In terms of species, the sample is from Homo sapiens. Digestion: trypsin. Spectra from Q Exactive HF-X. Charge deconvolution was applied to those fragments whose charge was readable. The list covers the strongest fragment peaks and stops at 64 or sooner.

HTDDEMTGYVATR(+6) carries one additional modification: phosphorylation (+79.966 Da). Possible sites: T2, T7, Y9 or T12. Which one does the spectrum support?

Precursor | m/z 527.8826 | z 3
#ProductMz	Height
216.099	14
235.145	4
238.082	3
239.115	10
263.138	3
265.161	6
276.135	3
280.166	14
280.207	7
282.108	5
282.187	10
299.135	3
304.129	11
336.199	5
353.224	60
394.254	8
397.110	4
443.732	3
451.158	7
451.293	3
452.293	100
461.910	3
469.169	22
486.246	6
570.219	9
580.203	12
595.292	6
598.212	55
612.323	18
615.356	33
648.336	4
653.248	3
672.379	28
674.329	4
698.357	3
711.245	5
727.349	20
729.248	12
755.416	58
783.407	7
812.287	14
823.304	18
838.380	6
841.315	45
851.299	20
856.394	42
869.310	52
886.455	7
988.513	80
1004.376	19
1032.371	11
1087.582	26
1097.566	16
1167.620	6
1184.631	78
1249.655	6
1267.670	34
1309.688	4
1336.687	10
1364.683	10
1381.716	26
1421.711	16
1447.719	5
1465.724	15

Answer: T7 (HTDDEMT(ph)GYVATR(+6)). Localization to T7 is in line with y5 at 615.356 and y6 at 672.379; localization to Y9 is not. Fits T7, not T2: b4 at 469.169, b5 at 598.212 and b6 at 729.248. For y3 at 353.224, y4 at 452.293 and y5 at 615.356, T7 gives a match and placement on T12 gives none.

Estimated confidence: firm, 99%
Marked peaks: 282.187 -> y2, 353.224 -> y3, 452.293 -> y4, 615.356 -> y5, 672.379 -> y6, 239.115 -> b2, 469.169 -> b4, 598.212 -> b5, 729.248 -> b6, 265.161 -> y2-NH3, 336.199 -> y3-NH3, 755.416 -> y7-H3PO4, 886.455 -> y8-H3PO4, 443.732 -> y8-H3PO4 2+, 451.158 -> b4-H2O, 580.203 -> b5-H2O, 711.245 -> b6-H2O, 812.287 -> b7-H3PO4, 869.310 -> b8-H3PO4, 1032.371 -> b9-H3PO4, 570.219 -> a5, 235.145 -> int(YV-CO), 263.138 -> int(YV)